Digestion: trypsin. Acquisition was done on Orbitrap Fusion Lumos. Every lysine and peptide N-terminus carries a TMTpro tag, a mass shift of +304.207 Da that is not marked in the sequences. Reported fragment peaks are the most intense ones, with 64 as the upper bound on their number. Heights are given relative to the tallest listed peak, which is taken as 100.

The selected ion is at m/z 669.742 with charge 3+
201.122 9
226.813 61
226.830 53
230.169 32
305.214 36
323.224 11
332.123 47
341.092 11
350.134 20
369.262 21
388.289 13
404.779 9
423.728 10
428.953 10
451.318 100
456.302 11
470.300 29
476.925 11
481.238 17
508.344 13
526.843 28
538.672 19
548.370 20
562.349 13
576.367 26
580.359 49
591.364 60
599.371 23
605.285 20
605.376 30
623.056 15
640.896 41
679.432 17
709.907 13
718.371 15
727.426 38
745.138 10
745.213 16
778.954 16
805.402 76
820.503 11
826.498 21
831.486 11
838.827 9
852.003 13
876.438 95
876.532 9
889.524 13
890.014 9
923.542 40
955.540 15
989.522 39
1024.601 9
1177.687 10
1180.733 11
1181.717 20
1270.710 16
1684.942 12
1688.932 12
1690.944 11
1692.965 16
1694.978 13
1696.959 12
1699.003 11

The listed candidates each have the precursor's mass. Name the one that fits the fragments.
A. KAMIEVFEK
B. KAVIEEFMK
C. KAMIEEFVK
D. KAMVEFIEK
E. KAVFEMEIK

Answer A: KAMIEVFEK. Match counts for b and y ions: 14 for A, 5 for B, 11 for C, 7 for D and 5 for E.

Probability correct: 0.99
What each peak is: {"305.214": "whole tag", "369.262": "b1++", "404.779": "b2++", "451.318": "y1", "470.300": "b3++", "526.843": "b4++", "562.349": "y2-H2O", "580.359": "y2", "591.364": "b5++", "640.896": "b6++", "727.426": "y3", "778.954": "b8++", "826.498": "y4", "955.540": "y5", "1181.717": "b5", "1270.710": "y8"}